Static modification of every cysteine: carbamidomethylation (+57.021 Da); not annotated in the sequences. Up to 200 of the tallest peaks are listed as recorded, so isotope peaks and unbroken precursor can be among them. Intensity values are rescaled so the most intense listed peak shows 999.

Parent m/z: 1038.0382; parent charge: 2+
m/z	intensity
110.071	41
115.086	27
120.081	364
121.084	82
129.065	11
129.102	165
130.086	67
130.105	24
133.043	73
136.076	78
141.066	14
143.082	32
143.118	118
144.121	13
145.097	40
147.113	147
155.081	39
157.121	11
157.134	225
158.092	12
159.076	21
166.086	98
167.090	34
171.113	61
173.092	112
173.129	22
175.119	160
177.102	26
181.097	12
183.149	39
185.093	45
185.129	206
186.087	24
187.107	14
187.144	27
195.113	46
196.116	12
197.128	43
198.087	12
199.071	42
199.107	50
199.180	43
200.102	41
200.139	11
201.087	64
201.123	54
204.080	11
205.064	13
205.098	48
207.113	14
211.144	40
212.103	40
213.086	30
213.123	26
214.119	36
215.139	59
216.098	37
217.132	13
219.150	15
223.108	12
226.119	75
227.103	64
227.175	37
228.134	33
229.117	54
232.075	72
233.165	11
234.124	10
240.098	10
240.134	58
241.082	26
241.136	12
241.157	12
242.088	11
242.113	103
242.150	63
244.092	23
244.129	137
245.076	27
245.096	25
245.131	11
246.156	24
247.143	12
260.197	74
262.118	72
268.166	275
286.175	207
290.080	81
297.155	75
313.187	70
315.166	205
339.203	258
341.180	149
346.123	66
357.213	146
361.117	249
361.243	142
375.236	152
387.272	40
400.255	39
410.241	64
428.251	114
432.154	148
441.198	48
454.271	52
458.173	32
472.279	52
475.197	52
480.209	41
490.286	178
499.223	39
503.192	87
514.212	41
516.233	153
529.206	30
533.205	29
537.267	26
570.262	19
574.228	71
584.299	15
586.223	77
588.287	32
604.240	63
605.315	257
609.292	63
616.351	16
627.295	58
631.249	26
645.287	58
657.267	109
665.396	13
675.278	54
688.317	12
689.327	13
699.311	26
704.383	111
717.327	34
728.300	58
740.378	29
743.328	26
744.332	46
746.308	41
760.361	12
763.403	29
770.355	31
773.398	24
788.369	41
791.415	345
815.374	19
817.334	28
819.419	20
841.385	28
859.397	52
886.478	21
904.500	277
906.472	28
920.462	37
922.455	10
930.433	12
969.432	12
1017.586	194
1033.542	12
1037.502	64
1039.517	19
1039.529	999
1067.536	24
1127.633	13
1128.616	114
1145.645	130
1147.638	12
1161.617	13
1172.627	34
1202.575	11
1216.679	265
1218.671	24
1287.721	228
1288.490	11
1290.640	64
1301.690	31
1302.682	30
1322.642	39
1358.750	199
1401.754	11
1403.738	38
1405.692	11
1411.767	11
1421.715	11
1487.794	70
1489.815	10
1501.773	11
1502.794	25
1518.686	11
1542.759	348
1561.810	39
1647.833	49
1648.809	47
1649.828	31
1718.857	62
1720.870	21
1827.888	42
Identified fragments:
| m/z | ion |
|---|---|
| 147.113 | y1+ +K |
| 260.197 | y2+ +I |
| 361.243 | y3+ +T |
| 490.286 | y4+ +E |
| 605.315 | y5+ +D |
| 704.383 | y6+ +V |
| 791.415 | y7+ +S |
| 904.500 | y8+ +L |
| 1017.586 | y9+ +I |
| 1145.645 | y10+ +Q |
| 1216.679 | y11+ +A |
| 1287.721 | y12+ +A |
| 1358.750 | y13+ +A |
| 1487.794 | y14+ +E |
| 1647.833 | y15+ +C |
| 1718.857 | y16+ +A |
| 185.129 | b2+ +AI |
| 286.175 | b3+ +T |
| 357.213 | b4+ +A |
| 428.251 | b5+ +A |
| 588.287 | b6+ +C |
| 717.327 | b7+ +E |
| 788.369 | b8+ +A |
| 859.397 | b9+ +A |
| 930.433 | b10+ +A |
| 129.102 | y1-H2O+ |
| 130.086 | y1-NH3+ |
| 472.279 | y4-H2O+ |
| 773.398 | y7-H2O+ |
| 1127.633 | y10-H2O+ |
| 1128.616 | y10-NH3+ |
| 268.166 | b3-H2O+ |
| 339.203 | b4-H2O+ |
| 410.241 | b5-H2O+ |
| 699.311 | b7-H2O+ |
| 770.355 | b8-H2O+ |
| 841.385 | b9-H2O+ |
| 157.134 | a2+ |
| 400.255 | a5+ |
| 689.327 | a7+ |
| 760.361 | a8+ |
| 115.086 | AA-CO internal |
| 143.082 | AA internal |
| 145.097 | TA-CO internal |
| 155.081 | TA-H2O internal |
| 173.092 | TA internal |
| 173.129 | LS-CO internal |
| 187.107 | SV internal |
| 187.144 | IT-CO internal |
| 197.128 | IT-H2O internal |
| 199.180 | IL-CO internal |
| 200.102 | AQ internal |
| 201.087 | EA internal |
| 201.123 | LS internal |
| 204.080 | AC-CO internal |
| 214.119 | AAA internal |
| 215.139 | IT internal |
| 226.119 | TAA-H2O internal |
| 227.175 | IL internal |
| 232.075 | AC internal |
| 242.150 | QI internal |
| 244.129 | TAA internal |
| 245.076 | DE internal |
| 290.080 | CE internal |
| 313.187 | AQI internal |
| 346.123 | DET internal |
| 361.117 | ACE internal |
| 432.154 | AACE internal |
| 133.043 | imm C(cam) |
| 130.105 | y1-H2O+ 13C |
| 245.131 | TAA internal 13C |
Peptide matches:
1. AITAACEAAAQILSVDETIK	99%
Calculated monoisotopic mass: 2074.0616 Da
Precursor error: +0.1 ppm
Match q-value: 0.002
Observed mass: 2074.062 Da
Specificity: one end was not made by the enzyme
Stretches of unproven order: A1-I2

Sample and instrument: Species listed for the study: Spodoptera frugiperda and Trichoplusia ni. Sample conditions: strain: Sf21; material: cells; extract: tryptic peptides, high pH reversed-phase prefractionated; method: MaxQuant Andromeda peak list, HCD FTMS. The digestion used trypsin. Where isotope peaks gave a fragment's charge, it was converted to its singly charged m/z.